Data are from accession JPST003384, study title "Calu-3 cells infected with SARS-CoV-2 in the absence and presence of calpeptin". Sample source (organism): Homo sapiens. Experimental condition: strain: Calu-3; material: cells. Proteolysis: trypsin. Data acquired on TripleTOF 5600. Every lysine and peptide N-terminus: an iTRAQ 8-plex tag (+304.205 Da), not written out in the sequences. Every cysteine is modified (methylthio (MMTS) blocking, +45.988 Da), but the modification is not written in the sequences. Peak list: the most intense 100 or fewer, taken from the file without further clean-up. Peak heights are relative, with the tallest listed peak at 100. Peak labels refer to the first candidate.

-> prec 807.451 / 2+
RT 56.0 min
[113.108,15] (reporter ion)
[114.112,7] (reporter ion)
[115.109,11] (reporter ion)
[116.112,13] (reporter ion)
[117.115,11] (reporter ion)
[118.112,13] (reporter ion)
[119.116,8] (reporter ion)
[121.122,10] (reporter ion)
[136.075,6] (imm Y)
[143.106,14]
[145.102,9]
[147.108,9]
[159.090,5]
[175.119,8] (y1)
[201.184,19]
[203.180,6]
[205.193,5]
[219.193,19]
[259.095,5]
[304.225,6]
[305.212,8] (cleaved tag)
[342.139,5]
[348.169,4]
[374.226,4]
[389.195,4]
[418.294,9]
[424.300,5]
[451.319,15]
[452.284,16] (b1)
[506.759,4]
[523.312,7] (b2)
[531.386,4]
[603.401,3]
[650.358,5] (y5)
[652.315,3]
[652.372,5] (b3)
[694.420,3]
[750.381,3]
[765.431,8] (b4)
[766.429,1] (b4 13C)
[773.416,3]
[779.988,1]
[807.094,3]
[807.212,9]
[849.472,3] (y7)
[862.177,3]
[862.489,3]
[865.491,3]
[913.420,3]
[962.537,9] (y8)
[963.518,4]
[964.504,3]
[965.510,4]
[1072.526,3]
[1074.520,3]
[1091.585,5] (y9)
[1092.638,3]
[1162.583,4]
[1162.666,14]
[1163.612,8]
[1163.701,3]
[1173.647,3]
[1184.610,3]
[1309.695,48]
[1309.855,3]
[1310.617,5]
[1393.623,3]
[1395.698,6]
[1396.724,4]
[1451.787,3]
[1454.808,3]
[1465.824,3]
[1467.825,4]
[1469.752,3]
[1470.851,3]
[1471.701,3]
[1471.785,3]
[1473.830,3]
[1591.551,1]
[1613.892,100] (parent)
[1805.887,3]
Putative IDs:
#1 FAELAQIYAQR (confidence 90%)
PTMs: only the fixed ones | Molecular formula: C67[13C]7H116N19[15N]O20 | Theoretical neutral mass: 1612.8880 Da | Bonds covered: 6 of 10 | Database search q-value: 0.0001 | Species: Homo sapiens | Neutral mass: 1612.887 Da | Order not shown by the fragments: A5-Q6, I7-Q10